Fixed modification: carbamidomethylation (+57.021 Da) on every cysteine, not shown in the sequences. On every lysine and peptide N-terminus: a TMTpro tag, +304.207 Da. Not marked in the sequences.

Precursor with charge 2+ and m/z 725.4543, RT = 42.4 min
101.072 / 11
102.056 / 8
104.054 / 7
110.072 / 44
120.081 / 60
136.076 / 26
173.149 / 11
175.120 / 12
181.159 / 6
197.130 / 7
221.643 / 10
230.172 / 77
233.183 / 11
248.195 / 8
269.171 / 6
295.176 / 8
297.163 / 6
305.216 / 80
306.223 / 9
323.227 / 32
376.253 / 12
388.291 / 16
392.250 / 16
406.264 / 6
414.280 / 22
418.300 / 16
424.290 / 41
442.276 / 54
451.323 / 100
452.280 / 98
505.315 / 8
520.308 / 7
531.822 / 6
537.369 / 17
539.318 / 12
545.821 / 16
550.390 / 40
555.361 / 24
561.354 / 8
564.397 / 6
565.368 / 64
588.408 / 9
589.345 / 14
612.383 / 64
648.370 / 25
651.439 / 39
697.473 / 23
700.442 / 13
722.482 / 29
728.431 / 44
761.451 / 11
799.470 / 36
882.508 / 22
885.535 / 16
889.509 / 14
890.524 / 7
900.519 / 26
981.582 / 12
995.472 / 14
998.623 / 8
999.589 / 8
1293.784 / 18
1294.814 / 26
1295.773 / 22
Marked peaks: 451.323 -> y1, 550.390 -> y2, 651.439 -> y3, 722.482 -> y4, 885.535 -> y5, 998.623 -> y6, 452.280 -> b1, 565.368 -> b2, 728.431 -> b3, 799.470 -> b4, 900.519 -> b5, 999.589 -> b6, 882.508 -> b5-18, 981.582 -> b6-18, 424.290 -> a1, 537.369 -> a2, 700.442 -> a3, 120.081 -> immonium F, 136.076 -> immonium Y, 305.216 -> whole tag
Best hit: FIYATVK
Estimated confidence: firm, 99%
Chemical formula: C58[13C]14H114N10[15N]4O16
Calculated monoisotopic mass: 1448.8888 Da
Intensity explained: 51%
Backbone bonds with an ion: 6 of 6
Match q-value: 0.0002
Source protein: Glutamate receptor ionotropic, NMDA 1 (Grin1, P35438)
Measured neutral mass: 1448.894 Da

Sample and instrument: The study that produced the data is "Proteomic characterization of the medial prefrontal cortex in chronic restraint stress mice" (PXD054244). The sample was sourced from Mus musculus. Experimental condition: material: medial prefrontal cortex. Digestion was done with trypsin. Note that the instrument was Orbitrap Fusion Lumos.